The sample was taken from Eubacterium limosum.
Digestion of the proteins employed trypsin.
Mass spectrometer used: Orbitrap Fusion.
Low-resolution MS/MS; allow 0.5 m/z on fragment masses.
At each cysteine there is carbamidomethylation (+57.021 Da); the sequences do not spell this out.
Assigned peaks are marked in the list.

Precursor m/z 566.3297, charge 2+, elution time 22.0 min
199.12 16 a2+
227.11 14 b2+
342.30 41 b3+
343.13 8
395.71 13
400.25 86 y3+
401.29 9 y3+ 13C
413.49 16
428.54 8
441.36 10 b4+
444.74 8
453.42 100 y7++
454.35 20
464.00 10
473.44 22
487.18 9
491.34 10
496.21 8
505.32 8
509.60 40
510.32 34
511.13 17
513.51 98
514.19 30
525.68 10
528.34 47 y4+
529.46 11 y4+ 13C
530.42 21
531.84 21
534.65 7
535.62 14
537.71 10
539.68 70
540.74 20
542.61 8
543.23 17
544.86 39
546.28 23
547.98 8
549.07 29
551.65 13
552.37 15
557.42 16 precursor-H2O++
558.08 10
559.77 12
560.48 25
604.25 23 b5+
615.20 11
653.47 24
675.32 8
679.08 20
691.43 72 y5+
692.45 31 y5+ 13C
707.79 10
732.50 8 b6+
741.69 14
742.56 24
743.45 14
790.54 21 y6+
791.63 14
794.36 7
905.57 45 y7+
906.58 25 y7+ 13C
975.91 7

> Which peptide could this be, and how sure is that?
- LLDVYKPQR - confident

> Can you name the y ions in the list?
y3, y4, y5, y6 and y7.

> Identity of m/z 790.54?
That peak, m/z 790.54, is y6+: the last 6 residues (VYKPQR), charge 1+.

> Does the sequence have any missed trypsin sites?
No site was missed.